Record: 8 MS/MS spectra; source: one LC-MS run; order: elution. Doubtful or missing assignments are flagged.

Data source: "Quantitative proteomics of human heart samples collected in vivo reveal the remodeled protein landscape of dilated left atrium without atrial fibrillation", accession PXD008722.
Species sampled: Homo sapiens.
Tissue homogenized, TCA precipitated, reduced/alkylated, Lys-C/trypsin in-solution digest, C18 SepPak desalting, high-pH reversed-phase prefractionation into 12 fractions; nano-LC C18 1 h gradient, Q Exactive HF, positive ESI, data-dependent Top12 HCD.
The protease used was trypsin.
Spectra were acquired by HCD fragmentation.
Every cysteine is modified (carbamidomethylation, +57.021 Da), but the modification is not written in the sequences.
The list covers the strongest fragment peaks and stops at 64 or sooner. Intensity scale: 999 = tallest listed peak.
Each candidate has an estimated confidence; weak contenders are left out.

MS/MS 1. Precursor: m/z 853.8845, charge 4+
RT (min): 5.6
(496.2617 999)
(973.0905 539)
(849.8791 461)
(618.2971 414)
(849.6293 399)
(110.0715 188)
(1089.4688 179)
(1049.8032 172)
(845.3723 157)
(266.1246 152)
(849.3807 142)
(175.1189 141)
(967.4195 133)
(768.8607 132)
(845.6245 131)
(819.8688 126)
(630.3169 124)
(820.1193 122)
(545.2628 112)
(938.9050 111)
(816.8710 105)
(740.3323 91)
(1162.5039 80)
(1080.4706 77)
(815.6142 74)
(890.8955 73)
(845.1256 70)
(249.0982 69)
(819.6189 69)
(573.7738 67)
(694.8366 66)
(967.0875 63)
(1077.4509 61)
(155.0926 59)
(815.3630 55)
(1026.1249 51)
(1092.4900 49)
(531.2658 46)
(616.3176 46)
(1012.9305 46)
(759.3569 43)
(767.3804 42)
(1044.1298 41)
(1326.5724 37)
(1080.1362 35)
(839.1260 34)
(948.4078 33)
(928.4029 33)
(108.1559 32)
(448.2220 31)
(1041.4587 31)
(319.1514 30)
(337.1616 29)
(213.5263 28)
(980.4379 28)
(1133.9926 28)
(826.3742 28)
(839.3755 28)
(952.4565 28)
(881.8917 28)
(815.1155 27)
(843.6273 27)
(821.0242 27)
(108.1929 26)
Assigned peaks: {"175.1189": "y1 +R", "496.2617": "y4 +PSH", "618.2971": "y10++", "768.8607": "y13++ +VSD", "826.3742": "y14++ +D", "890.8955": "y15++ +E", "948.4078": "y16++ +D", "1012.9305": "y17++ +E", "1077.4509": "y18++ +E", "1133.9926": "y19++ +I", "1162.5039": "y20++ +G", "821.0242": "y21+++ +H", "928.4029": "y24+++ +HQG", "980.4379": "y25+++ +R", "1026.1249": "y26+++ +H", "1049.8032": "y27+++ +A", "1092.4900": "y28+++ +Q", "819.6189": "y28++++", "266.1246": "b2 +HQ", "337.1616": "b3 +A", "630.3169": "b5 +HR", "767.3804": "b6 +H", "448.2220": "b7++ +Q", "952.4565": "b8 +G", "545.2628": "b9++ +H", "573.7738": "b10++ +G", "694.8366": "b12++ +IE", "759.3569": "b13++ +E", "816.8710": "b14++ +D", "938.9050": "b16++ +ED", "1089.4688": "b19++ +VSD", "973.0905": "b25+++", "1080.1362": "b28+++ +PSH", "881.8917": "y15-H2O++", "249.0982": "b2-NH3", "319.1514": "b3-H2O", "1080.4706": "b19-H2O++", "849.3807": "prec-H2O++++", "849.6293": "prec-NH3++++", "110.0715": "imm. H", "819.8688": "y28++++ iso1", "820.1193": "y28++++ iso2", "849.8791": "prec-NH3++++ iso1"}
Suggested sequence: HQAHRHQGHGIEEDEDVSDGHHHRDPSHR
Posterior probability: 99%
Elemental formula: C138H202N56O48
Mass error: +0.1 ppm
Observed mass: 3411.509 Da
Order not fixed by the main ion series: V17-D19, G20-D25, P26-H28

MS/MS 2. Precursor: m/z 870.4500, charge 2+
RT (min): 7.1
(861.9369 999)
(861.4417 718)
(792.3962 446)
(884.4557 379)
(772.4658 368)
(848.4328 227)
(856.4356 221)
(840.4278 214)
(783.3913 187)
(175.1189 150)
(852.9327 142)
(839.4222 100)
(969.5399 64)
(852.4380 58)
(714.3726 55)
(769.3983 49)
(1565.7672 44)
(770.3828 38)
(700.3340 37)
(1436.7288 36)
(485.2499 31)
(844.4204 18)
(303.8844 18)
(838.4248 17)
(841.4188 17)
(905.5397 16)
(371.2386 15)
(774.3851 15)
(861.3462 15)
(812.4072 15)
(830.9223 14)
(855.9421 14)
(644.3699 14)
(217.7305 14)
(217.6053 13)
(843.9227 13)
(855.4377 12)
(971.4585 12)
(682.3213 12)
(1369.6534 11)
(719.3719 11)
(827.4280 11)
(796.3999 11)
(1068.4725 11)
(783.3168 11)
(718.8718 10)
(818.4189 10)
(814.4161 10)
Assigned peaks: {"175.1189": "y1 +R", "719.3719": "y6", "856.4356": "y7 +H", "971.4585": "y8 +D", "1369.6534": "y12", "371.2386": "b3 +TLR", "884.4557": "b8", "1436.7288": "b13", "718.8718": "b13++", "1565.7672": "b14 +E", "783.3913": "b14++", "838.4248": "y7-H2O", "1068.4725": "y9-NH3", "774.3851": "b14-H2O++", "861.4417": "prec-H2O++", "861.9369": "prec-NH3++"}
Suggested sequence: TLRVQGNDHSATRER
Posterior probability: 90%
Elemental formula: C69H118N28O25
Mass error: +1.8 ppm
Observed mass: 1738.885 Da
Order not fixed by the main ion series: T1-R3, V4-N7, S10-R13

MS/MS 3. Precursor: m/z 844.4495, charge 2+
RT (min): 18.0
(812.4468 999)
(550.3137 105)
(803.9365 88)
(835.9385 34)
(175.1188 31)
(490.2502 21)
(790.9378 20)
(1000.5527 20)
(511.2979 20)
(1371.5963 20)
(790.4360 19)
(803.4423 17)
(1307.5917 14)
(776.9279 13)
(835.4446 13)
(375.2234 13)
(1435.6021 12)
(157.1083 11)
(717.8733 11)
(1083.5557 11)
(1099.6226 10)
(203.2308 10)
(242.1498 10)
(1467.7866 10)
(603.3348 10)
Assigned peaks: {"175.1188": "y1 +R", "157.1083": "y1-H2O", "1083.5557": "y11-CH4SO", "1467.7866": "y15-CH4SO", "812.4468": "prec-CH4SO++", "835.4446": "prec-H2O++", "835.9385": "prec-NH3++"}
Suggested sequence: RTALVANTSNM[+15.9949]PVAAR
Posterior probability: 60%
Observed mass: 1686.884 Da

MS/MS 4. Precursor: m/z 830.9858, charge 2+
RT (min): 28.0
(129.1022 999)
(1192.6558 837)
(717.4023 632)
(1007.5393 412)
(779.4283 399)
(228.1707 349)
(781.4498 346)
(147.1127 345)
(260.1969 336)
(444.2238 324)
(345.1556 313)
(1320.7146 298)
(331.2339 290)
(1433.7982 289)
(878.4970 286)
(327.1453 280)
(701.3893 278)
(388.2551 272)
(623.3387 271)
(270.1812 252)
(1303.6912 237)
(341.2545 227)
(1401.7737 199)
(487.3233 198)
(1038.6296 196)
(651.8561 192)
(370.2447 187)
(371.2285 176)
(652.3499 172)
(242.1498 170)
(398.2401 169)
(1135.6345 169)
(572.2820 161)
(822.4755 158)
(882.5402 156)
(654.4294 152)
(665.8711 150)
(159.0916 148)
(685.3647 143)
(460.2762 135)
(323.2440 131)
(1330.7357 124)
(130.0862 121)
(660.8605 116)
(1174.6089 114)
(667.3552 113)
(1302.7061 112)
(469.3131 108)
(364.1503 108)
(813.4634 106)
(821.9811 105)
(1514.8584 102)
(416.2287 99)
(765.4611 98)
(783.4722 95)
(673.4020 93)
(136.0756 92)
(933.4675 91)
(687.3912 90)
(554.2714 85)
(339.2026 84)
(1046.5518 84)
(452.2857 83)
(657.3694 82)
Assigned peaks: {"147.1127": "y1 +K", "260.1969": "y2 +L", "331.2339": "y3 +A", "460.2762": "y4 +E", "623.3387": "y5 +Y", "779.4283": "y7 +GV", "878.4970": "y8 +V", "1007.5393": "y9 +E", "1135.6345": "y10 +K", "1192.6558": "y11 +G", "1320.7146": "y12 +Q", "660.8605": "y12++", "1433.7982": "y13 +L", "717.4023": "y13++", "781.4498": "y14++ +K", "228.1707": "b2 +VK", "341.2545": "b3 +L", "469.3131": "b4 +Q", "654.4294": "b6 +GK", "783.4722": "b7 +E", "882.5402": "b8 +V", "1038.6296": "b10 +GV", "1330.7357": "b12 +YE", "665.8711": "b12++", "1401.7737": "b13 +A", "701.3893": "b13++", "1514.8584": "b14 +L", "129.1022": "y1-H2O", "130.0862": "y1-NH3", "1302.7061": "y12-H2O", "1303.6912": "y12-NH3", "651.8561": "y12-H2O++", "652.3499": "y12-NH3++", "323.2440": "b3-H2O", "452.2857": "b4-NH3", "765.4611": "b7-H2O", "821.9811": "prec-H2O++", "822.4755": "prec-NH3++", "242.1498": "LQ internal", "364.1503": "YEA internal", "370.2447": "KLQ internal", "136.0756": "imm. Y"}
Suggested sequence: VKLQGKEVGVYEALK
Posterior probability: 99%
Elemental formula: C76H129N19O22
Mass error: +0.7 ppm
Observed mass: 1659.957 Da
Order not fixed by the main ion series: G9-V10

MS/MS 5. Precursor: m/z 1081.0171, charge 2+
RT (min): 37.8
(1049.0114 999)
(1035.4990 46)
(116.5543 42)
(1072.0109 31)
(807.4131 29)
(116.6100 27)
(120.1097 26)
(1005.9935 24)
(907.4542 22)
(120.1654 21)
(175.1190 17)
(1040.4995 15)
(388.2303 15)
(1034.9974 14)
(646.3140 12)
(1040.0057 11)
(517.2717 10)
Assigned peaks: {"175.1190": "y1 +R", "388.2303": "y4 +AAA", "517.2717": "y5 +E", "646.3140": "y6 +E", "807.4131": "y15++", "907.4542": "y17++ +AE", "1049.0114": "prec-CH4SO++", "1072.0109": "prec-H2O++"}
Suggested sequence: AM[+15.9949]EAEAAGLREQLEEEAAAR
Posterior probability: 90%
Elemental formula: C87H145N27O35S
Mass error: +3.7 ppm
Observed mass: 2160.020 Da
Order not fixed by the main ion series: A1-E3, A4-E5, A6-E14

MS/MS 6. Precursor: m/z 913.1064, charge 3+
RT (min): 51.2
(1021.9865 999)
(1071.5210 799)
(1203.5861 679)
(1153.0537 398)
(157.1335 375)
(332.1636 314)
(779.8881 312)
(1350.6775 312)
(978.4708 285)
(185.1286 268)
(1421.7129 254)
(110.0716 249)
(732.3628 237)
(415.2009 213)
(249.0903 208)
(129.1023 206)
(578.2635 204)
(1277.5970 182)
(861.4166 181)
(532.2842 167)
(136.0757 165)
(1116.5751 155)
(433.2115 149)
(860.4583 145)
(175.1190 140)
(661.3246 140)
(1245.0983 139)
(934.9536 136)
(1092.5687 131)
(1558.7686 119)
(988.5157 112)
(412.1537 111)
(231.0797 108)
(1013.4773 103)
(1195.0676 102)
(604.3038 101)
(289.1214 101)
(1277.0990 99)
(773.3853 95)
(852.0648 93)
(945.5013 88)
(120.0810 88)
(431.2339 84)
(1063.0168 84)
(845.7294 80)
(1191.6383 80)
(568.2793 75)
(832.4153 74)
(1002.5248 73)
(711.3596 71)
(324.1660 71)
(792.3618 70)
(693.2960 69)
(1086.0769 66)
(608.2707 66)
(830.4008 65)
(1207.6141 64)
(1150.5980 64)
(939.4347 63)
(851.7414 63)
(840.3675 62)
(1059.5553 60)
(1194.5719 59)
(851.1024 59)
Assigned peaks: {"175.1190": "y1 +R", "431.2339": "y4 +AAN", "532.2842": "y5 +T", "661.3246": "y6 +E", "732.3628": "y7 +A", "860.4583": "y8 +K", "988.5157": "y9 +Q", "1059.5553": "y10 +A", "1116.5751": "y11 +G", "1350.6775": "y13 +FS", "1421.7129": "y14 +A", "711.3596": "y14++", "1558.7686": "y15 +H", "779.8881": "y15++", "861.4166": "y16++ +Y", "934.9536": "y17++ +F", "978.4708": "y18++ +S", "1021.9865": "y19++ +S", "1071.5210": "y20++ +V", "1153.0537": "y21++ +Y", "1277.0990": "y23++ +M[+15.9949]T", "185.1286": "b2 +AI", "332.1636": "b3 +M[+15.9949]", "433.2115": "b4 +T", "939.4347": "b17++", "1013.4773": "y19-NH3++", "1063.0168": "y20-NH3++", "1194.5719": "y22-H2O++", "1195.0676": "y22-NH3++", "1245.0983": "y23-CH4SO++", "415.2009": "b4-H2O", "578.2635": "b5-H2O", "157.1335": "a2", "231.0797": "M[+15.9949]T-H2O internal", "249.0903": "M[+15.9949]T internal", "412.1537": "M[+15.9949]TY internal", "110.0716": "imm. H", "120.0810": "imm. F", "136.0757": "imm. Y", "1277.5970": "y23++ iso1"}
Suggested sequence: AIM[+15.9949]TYVSSFYHAFSGAQKAETAANR
Posterior probability: 99%
Elemental formula: C121H181N33O38S
Mass error: +0.3 ppm
Observed mass: 2736.297 Da
Order not fixed by the main ion series: A1-I2, F13-S14, A22-N24

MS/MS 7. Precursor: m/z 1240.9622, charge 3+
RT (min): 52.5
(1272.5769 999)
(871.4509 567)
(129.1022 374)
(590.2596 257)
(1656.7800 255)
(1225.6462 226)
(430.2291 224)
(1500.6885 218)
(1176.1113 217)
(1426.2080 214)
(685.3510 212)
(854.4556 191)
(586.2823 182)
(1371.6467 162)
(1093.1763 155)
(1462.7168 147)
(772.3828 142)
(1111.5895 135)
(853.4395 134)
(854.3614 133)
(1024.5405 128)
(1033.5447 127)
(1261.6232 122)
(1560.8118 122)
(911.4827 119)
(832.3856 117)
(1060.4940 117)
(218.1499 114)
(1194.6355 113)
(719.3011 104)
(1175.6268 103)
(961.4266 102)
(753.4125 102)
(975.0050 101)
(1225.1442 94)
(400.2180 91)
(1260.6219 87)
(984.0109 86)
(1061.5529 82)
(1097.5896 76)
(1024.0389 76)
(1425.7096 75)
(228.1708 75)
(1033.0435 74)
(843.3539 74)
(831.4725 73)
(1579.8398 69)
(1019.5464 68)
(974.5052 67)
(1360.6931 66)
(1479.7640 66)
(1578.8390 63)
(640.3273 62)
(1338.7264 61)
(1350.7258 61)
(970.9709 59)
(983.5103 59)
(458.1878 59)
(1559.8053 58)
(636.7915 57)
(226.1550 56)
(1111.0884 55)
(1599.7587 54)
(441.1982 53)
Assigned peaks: {"218.1499": "y2 +AK", "430.2291": "y4 +PD", "590.2596": "y5 +C", "719.3011": "y6 +E", "832.3856": "y7 +L", "961.4266": "y8 +E", "1060.4940": "y9 +V", "1272.5769": "y11 +PD", "636.7915": "y11++", "1371.6467": "y12 +V", "1500.6885": "y13 +E", "1599.7587": "y14 +V", "1656.7800": "y15 +G", "1425.7096": "y27++", "228.1708": "b2 +VK", "400.2180": "b4 +GD", "586.2823": "b6 +AD", "685.3510": "b7 +V", "772.3828": "b8 +S", "871.4509": "b9 +V", "1338.7264": "b13", "983.5103": "b20++", "1033.0435": "b21++ +V", "1061.5529": "b22++ +G", "1111.0884": "b23++ +V", "1225.1442": "b25++ +EV", "129.1022": "y1-H2O", "853.4395": "b9-H2O", "974.5052": "b20-H2O++", "975.0050": "b20-NH3++", "1024.0389": "b21-H2O++", "226.1550": "PK internal", "441.1982": "EVPD internal", "640.3273": "PKLEGD internal", "984.0109": "b20++ iso1", "1024.5405": "b21-H2O++ iso1", "1033.5447": "b21++ iso1", "1111.5895": "b23++ iso1", "1225.6462": "b25++ iso1", "1426.2080": "y27++ iso1"}
Suggested sequence: VKGDADVSVPKLEGDLTGPSVGVEVPDVELECPDAK
Posterior probability: 99%
Elemental formula: C160H262N40O59S
Mass error: +5.3 ppm
Observed mass: 3719.865 Da
Order not fixed by the main ion series: V1-K2, G3-D4, A5-D6, P10-E13, G14-S20, P26-D27, P33-D34, A35-K36

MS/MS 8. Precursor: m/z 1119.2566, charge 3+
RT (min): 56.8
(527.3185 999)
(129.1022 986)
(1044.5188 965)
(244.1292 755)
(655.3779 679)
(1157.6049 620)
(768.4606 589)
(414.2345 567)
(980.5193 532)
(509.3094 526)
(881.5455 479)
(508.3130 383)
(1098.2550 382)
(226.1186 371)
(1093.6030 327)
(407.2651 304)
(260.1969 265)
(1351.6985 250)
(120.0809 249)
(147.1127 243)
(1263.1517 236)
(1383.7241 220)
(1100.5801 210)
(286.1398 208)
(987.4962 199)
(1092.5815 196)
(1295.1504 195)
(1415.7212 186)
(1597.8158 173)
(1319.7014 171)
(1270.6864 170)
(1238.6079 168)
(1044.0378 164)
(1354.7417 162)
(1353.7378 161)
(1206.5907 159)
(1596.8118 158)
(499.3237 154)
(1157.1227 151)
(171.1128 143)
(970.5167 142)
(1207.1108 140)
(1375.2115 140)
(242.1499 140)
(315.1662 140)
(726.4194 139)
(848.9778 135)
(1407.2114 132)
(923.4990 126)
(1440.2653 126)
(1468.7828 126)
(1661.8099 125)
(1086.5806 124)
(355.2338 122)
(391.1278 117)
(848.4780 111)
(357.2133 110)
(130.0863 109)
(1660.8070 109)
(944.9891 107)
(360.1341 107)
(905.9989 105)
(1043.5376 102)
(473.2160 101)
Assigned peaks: {"147.1127": "y1 +K", "260.1969": "y2 +L", "407.2651": "y3 +F", "508.3130": "y4 +T", "726.4194": "y6 +AF", "987.4962": "y9 +GGM[+15.9949]", "1044.5188": "y10 +G", "1157.6049": "y11 +I", "1270.6864": "y12 +I", "1660.8070": "y15 +NEM[+15.9949]", "171.1128": "b2 +VA", "286.1398": "b3 +D", "414.2345": "b4 +K", "527.3185": "b5 +I", "655.3779": "b6 +Q", "768.4606": "b7 +L", "881.5455": "b8 +I", "1468.7828": "b13", "848.4780": "b15++ +KV", "1043.5376": "b18++ +NEM[+15.9949]", "129.1022": "y1-H2O", "130.0863": "y1-NH3", "923.4990": "y9-CH4SO", "980.5193": "y10-CH4SO", "1093.6030": "y11-CH4SO", "509.3094": "b5-H2O", "1415.7212": "b26-H2O++", "1596.8118": "b29-NH3++", "499.3237": "a5", "242.1499": "IQ internal", "244.1292": "DK internal", "315.1662": "ADK internal", "355.2338": "IQL internal", "357.2133": "DKI internal", "360.1341": "NNM internal", "391.1278": "NEM[+15.9949] internal", "473.2160": "INNM internal", "120.0809": "imm. F", "848.9778": "b15++ iso1", "1044.0378": "b18++ iso1", "1661.8099": "y15 iso1"}
Suggested sequence: VADKIQLINNMLDKVNEM[+15.9949]IIGGGM[+15.9949]AFTFLK
Posterior probability: 99%
Elemental formula: C149H247N37O44S3
Mass error: +2.7 ppm
Observed mass: 3354.748 Da
Order not fixed by the main ion series: V1-A2, N9-D13, K14-V15, N16-M18, G22-M24, A25-F26